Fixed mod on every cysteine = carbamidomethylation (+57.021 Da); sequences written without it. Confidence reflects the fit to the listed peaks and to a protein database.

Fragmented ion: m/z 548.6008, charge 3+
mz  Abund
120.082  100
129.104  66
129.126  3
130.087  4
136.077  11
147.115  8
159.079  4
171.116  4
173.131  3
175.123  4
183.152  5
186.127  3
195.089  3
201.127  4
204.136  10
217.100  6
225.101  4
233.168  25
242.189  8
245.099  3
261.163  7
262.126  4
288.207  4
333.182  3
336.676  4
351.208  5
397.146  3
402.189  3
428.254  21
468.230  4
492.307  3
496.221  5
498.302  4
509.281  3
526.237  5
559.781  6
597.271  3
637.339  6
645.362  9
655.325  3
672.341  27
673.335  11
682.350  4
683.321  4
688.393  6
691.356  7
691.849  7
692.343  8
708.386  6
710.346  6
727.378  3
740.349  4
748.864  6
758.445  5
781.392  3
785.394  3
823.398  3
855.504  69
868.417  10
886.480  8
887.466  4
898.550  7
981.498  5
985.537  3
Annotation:
y1	147.115
y2	204.136
y3	351.208
y5	509.281
y7	637.339
y9	868.417
y10	981.498
y11^2	559.781
y14^2	748.864
b2	262.126
b4	526.237
y1-H2O	129.104
y1-NH3	130.087
y2-H2O	186.127
y8-NH3	691.356
y13-NH3^2	683.321
y14-NH3^2	740.349
b2-NH3	245.099
int(ICAG)	402.189
imm. F	120.082
imm. Y	136.077
Sequence: FNYTHICAGASAFGK
Probability correct: 0.99
Mods: only the fixed ones
Elemental formula: C74H106N20O21S
Theoretical neutral mass: 1642.7562 Da
Precursor mass error: +14.8 ppm
Intensity explained: 45%
Bond coverage: 10 of 14
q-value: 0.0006
Protein match: Electron transfer flavoprotein subunit alpha, mitochondrial (ETFA, P13804)
Protein positions: 103-117
Measured neutral mass: 1642.781 Da

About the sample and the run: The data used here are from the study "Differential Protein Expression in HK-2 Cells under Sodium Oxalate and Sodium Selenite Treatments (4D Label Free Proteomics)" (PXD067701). Origin (species): Homo sapiens. Recorded for this sample: strain: HK-2; material: cells. The protein sample was treated with trypsin for digestion. Peptides were fragmented with HCD and the spectra were recorded on Q Exactive.